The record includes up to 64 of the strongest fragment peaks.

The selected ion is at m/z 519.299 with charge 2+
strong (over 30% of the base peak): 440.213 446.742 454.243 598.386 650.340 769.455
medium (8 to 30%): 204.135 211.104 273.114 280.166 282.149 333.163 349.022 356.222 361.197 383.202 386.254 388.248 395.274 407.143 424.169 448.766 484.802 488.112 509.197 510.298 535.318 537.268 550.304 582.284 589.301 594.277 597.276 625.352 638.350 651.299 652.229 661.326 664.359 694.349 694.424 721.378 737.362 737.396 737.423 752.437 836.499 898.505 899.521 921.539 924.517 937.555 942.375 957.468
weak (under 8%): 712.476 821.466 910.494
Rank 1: [+26.0157]-LEGNPIALGK, strong, 90%
PTMs: an acetaldehyde adduct on the N-terminus
Explained intensity: 34%
Backbone bonds with an ion: 7 of 9
Protein's organism: Mus musculus
Ion assignments: 204.135 (y(2)); 388.248 (y(4)); 440.213 (b(4)); 510.298 (precursor-H2O++); 537.268 (b(5)); 598.386 (y(6)); 650.340 (b(6)); 721.378 (b(7)); 752.437 (y(8)-NH3); 769.455 (y(8)); 898.505 (y(9))

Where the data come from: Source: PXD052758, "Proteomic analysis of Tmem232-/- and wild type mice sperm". The sample comes from Mus musculus. Sample details: material: sperm from caudal epididymis; time: 8 weeks old; multiplexed genotypes: Tmem232 knockout and wild type. Proteins were proteolysed with trypsin. What were the spectra measured on? timsTOF Pro. These are deconvoluted peaks, so an ion of higher charge, the precursor included, can appear at its 1+ m/z.